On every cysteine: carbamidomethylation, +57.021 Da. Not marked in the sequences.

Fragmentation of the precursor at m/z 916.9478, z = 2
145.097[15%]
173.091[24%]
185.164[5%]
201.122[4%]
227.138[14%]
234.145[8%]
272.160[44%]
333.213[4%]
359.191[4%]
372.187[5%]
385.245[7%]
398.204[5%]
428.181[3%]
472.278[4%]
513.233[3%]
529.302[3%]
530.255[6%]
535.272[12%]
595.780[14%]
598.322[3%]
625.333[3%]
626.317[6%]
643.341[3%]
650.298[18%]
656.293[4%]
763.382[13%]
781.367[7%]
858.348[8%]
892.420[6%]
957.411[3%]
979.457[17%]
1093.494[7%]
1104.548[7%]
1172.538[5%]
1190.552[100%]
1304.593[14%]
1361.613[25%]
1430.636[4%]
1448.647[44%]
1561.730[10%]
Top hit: TAVISGNPNSEIDSDVSK, high
Mods: none; Bond coverage: 14 of 17; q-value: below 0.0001; Protein's organism: Pisum sativum; Measured neutral mass: 1831.881 Da
Annotation:
- a2, 145.10
- b2, 173.09
- int IS, 201.12
- y2, 234.15
- b3, 272.16
- y3, 333.21
- int ISGN, 372.19
- b4, 385.25
- b5, 472.28
- b6, 529.30
- y5, 535.27
- y11++, 595.78
- b7-H2O, 625.33
- b7-NH3, 626.32
- b7, 643.34
- y6, 650.30
- y7, 763.38
- y15++, 781.37
- y8, 892.42
- y9, 979.46
- y10, 1093.49
- y11-H2O, 1172.54
- y11, 1190.55
- y12, 1304.59
- y13, 1361.61
- y14-H2O, 1430.64
- y14, 1448.65
- y15, 1561.73

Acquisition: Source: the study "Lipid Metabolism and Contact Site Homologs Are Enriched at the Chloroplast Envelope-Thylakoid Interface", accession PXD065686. The origin of the sample is Lathyrus oleraceus. The sample: material: chloroplast membrane fraction; extract: sucrose gradient membrane fraction, in-gel tryptic digest. Proteolysis: trypsin. MS instrument: Orbitrap Eclipse.